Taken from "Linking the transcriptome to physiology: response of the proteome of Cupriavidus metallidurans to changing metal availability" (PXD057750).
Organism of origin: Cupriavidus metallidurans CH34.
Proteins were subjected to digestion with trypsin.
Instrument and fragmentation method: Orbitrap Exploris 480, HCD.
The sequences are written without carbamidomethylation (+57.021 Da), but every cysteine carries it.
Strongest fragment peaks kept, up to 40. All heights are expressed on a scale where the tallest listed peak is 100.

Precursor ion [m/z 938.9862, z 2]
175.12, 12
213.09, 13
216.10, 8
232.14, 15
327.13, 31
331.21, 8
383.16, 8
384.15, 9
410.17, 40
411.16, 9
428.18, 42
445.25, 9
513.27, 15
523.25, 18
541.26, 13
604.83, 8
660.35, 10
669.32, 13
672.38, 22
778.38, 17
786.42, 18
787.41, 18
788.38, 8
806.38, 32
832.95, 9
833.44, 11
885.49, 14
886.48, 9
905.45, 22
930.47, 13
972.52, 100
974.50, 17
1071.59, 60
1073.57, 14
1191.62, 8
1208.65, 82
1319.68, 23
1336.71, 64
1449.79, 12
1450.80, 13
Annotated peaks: y1 175.12 | y2 232.14 | y3 331.21 | y4 445.25 | y6 672.38 | y7 786.42 | y8 885.49 | y9 972.52 | y10 1071.59 | y11 1208.65 | y11²⁺ 604.83 | y12 1336.71 | y13 1449.79 | y15²⁺ 832.95 | b2 213.09 | b3 327.13 | b4 428.18 | b5 541.26 | b6 669.32 | b7 806.38 | b8 905.45 | y11-NH3 1191.62 | y12-NH3 1319.68 | y12-NH3²⁺ 660.35 | b4-H2O 410.17 | b5-H2O 523.25 | a5 513.27 | a7 778.38 | parent-NH3²⁺ 930.47 | int NT 216.10 | y13 isotope 1450.80
Peptide call: PDNTIQHVSVNNLNVGR - 0.99
Share of listed intensity explained: 88%
Protein: Alkyl hydroperoxide reductase C (ahpC, Q1LLZ7)
Residues: 137-153
Organism: Cupriavidus metallidurans
Measured neutral mass: 1875.958 Da
Termini: one end was not made by the enzyme
Order not fixed by the main ion series: P1-D2, N12-L13